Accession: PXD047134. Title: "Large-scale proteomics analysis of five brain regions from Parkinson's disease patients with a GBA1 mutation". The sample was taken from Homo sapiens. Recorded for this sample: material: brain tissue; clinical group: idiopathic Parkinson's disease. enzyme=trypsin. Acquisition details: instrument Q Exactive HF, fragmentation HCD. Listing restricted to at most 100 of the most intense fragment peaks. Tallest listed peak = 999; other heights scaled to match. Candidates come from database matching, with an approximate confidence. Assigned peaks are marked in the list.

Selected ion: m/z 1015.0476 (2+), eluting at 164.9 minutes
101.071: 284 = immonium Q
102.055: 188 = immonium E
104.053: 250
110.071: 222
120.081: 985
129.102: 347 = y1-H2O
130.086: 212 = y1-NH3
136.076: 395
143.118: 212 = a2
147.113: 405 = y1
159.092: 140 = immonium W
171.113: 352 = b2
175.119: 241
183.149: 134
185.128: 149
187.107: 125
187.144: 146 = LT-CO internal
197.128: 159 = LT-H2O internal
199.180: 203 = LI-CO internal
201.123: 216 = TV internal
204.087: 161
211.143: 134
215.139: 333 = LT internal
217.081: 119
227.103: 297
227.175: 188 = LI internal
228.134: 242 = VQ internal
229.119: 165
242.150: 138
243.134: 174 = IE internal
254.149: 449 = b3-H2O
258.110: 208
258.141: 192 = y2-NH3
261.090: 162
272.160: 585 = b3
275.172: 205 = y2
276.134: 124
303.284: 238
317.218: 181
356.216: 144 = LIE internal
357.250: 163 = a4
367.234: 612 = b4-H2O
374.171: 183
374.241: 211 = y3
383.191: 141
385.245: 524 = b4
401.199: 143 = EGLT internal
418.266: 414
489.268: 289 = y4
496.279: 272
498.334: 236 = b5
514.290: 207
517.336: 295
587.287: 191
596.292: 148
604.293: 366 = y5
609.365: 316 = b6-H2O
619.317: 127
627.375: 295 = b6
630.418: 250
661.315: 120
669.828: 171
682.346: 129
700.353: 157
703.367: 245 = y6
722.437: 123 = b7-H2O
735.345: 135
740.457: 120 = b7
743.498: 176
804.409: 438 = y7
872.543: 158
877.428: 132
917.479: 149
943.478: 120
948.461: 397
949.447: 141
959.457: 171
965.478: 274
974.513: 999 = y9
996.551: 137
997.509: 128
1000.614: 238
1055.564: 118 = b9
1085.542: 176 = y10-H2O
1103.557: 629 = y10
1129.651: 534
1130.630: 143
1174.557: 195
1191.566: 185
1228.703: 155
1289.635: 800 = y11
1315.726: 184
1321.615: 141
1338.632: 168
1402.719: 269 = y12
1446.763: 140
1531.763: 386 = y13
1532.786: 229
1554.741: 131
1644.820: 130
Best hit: GLTLIELWEGLTVDDVQK 0.99
Elemental formula: C92H149N21O30; Theoretical neutral mass: 2028.0779 Da; Precursor error: +1.3 ppm; Backbone bonds with an ion: 15 of 17; Species: Homo sapiens; Residues whose order the peaks leave open: G1-L2, G10-L11
Another precursor seems to contribute: QFAPIHAEAPEFMEMSVEQEILVTGIK, 3+, precursor 1015.51. Ions: b2 (276.134), y3 (317.218), y4 (418.266), y5 (517.336), y6 (630.418), y7 (743.498), y8 (872.543), b9 (965.478), y10 (1129.651)